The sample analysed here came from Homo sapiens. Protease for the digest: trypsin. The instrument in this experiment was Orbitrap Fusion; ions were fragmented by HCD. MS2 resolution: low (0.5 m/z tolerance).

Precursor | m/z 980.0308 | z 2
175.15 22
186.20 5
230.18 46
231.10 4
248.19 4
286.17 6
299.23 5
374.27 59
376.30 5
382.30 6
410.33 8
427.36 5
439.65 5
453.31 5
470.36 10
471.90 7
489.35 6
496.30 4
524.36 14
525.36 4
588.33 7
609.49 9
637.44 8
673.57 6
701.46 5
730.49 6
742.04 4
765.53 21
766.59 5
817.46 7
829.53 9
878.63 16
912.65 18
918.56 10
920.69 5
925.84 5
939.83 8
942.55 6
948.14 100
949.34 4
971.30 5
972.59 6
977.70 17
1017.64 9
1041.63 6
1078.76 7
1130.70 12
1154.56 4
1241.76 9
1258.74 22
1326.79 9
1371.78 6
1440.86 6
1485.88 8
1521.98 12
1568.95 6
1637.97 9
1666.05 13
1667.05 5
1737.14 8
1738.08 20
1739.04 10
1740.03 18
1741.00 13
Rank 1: [TMT6plex]-PM[Oxidation]NIQLVTSQIDAQR, high
PTMs: a TMT 6/10/11-plex tag on the N-terminus and oxidation on M2
Stretches of unproven order: P1-M2, Q10-I11, A13-Q14
Peaks accounted for:
y1: 175.15
y3: 374.27
y4: 489.35
y6: 730.49
y7: 817.46
y8: 918.56
y9: 1017.64
y10: 1130.70
y11: 1258.74
y12: 1371.78
y13: 1485.88
b3: 588.33
b4: 701.46
b5: 829.53
b6: 942.55
b7: 1041.63
y2-NH3: 286.17
y11-NH3: 1241.76
b12-NH3: 1568.95
a1: 299.23
a4: 673.57
parent-H2O 2+: 971.30